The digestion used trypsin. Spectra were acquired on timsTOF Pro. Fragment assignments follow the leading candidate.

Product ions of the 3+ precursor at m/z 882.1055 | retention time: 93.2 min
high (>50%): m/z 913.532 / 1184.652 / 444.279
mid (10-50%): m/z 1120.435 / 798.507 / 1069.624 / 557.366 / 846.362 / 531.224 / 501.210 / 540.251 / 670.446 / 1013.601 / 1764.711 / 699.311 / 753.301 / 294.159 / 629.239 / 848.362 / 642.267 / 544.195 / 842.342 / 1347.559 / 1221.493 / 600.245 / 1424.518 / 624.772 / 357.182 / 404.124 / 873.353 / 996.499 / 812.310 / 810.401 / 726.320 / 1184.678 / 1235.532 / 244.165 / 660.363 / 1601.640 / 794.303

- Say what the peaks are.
  913.532 -> y8, 1184.652 -> y11, 444.279 -> y4, 1120.435 -> b11, 798.507 -> y7, 1069.624 -> y10, 557.366 -> y5, 846.362 -> b9, 531.224 -> b6, 670.446 -> y6, 699.311 -> b8-H2O, 1347.559 -> b13, 600.245 -> b7-H2O, 404.124 -> int(ENC(cam)), 244.165 -> y2

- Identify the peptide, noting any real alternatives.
  GGVMGESVENC(cam)LNLDGVDQLISLPK - 99%

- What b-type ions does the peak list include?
  b6, b9, b11 and b13.

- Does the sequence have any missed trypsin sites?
  None were missed.

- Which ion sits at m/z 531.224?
  The peak at m/z 531.224 is the ion b6, which here means the first 6 residues (GGVMGE), charge 1+.